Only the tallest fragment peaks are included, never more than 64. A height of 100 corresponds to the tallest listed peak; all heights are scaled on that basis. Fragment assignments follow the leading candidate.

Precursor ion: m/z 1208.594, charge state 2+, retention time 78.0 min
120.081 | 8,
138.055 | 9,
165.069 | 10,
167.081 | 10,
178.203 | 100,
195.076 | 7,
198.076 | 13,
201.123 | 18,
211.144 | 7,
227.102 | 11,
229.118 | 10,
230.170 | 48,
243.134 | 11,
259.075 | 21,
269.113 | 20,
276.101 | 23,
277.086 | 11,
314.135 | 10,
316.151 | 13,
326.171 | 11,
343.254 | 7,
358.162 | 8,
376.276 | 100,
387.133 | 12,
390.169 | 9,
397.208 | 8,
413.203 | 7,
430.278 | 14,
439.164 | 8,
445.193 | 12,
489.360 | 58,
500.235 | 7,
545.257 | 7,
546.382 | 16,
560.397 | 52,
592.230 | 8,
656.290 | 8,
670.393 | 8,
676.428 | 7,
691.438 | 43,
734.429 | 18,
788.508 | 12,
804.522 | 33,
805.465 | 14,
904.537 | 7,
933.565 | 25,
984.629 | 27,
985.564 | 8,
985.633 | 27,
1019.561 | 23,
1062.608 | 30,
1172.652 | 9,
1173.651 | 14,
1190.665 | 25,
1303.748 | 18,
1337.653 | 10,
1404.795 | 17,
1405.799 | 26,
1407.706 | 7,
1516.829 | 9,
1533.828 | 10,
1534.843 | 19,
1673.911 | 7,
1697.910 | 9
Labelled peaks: {"y1": 376.276, "y2": 489.360, "y3": 560.397, "y4": 691.438, "y5": 804.522, "y6": 933.565, "y7": 1062.608, "y8": 1190.665, "y9": 1303.748, "y10": 1404.795, "y11": 1533.828, "b3": 316.151, "b4": 445.193, "b5": 592.230, "y8-H2O": 1172.652, "b6-CH4SO": 656.290, "internal DL-CO": 201.123, "internal DL": 229.118, "internal LE": 243.134, "internal EM[Oxidation]-H2O": 259.075, "internal M[Oxidation]Q": 276.101, "internal EM[Oxidation]": 277.086, "internal DLE": 358.162, "internal LEM[Oxidation]": 390.169, "internal M[Oxidation]QY": 439.164, "internal LQEE": 500.235, "intact tag": 230.170, "y10 M+1": 1405.799, "y11 M+1": 1534.843}
Assignment: SDLEM[Oxidation]QYETLQEELMALK[TMT6plex] (confidence 99%)
Formula: C101[13C]4H171N22[15N]O37S2
Share of listed intensity explained: 58%
Cleavages seen: 14 of 17
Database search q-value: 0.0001
Organism: Homo sapiens
Measured neutral mass: 2415.173 Da
Order taken from the database: S1-L3, Q6-Y7

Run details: The sample was taken from Mus musculus. Sample details: run type: fraction series; material: liver; genotype: Hlcs floxed; time: 24 h fasted; tmt mix: eGFP-injected control and iCre-injected Hlcs liver knockout; fraction: 16. Proteins were subjected to digestion with trypsin. Spectra were acquired by HCD fragmentation; the instrument was Orbitrap Fusion Lumos.